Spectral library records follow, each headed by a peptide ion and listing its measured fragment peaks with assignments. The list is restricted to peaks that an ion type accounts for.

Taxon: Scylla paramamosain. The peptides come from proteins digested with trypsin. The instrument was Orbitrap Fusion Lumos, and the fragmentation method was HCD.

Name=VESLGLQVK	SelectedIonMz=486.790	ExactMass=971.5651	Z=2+
n,m/z,Intensity [%],ion
1,101.0710,13,immonium Q
2,102.0550,19,immonium E
3,129.1022,16,y1-H2O
4,143.1179,10,int(LG-CO)
5,147.1128,11,y1
6,171.1127,15,int(LG)
7,200.1391,7,int(QV-CO)
8,201.1232,100,a2
9,228.1342,8,int(QV)
10,229.1182,41,b2
11,242.1499,10,int(LQ)
12,246.1811,15,y2
13,258.1447,27,int(SLG)
14,298.1396,10,b3-H2O
15,299.1713,29,int(GLQ)
16,356.2290,16,y3-H2O
17,357.2129,25,y3-NH3
18,371.2286,11,int(SLGL)
19,374.2396,13,y3
20,544.3449,43,y5
21,657.4288,10,y6
22,744.4605,39,y7
23,855.4928,9,y8-H2O
24,873.5034,13,y8
Match probability: 0.99

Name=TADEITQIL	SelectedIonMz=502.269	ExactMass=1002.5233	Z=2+
n,m/z,Intensity [%],ion
1,101.0710,50,immonium Q
2,102.0551,42,immonium E
3,132.1019,74,y1
4,145.0972,57,a2
5,173.0918,48,b2
6,288.1192,77,b3
7,399.1514,35,b4-H2O
8,417.1613,100,b4
Match probability: 0.98

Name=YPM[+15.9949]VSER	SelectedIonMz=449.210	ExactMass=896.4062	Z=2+
n,m/z,Intensity [%],ion
1,112.0870,12,immonium R-NH3
2,136.0757,83,immonium Y
3,158.0924,23,y1-NH3
4,175.1189,100,y1
5,304.1616,16,y2
6,335.6793,46,y6-CH4SO 2+
7,367.6785,28,y6 2+
8,374.1705,18,y3-NH3
9,391.1933,27,y3
10,490.2614,57,y4
11,573.2986,95,y5-CH4SO
12,637.2969,27,y5
13,670.3514,42,y6-CH4SO
Match probability: 0.99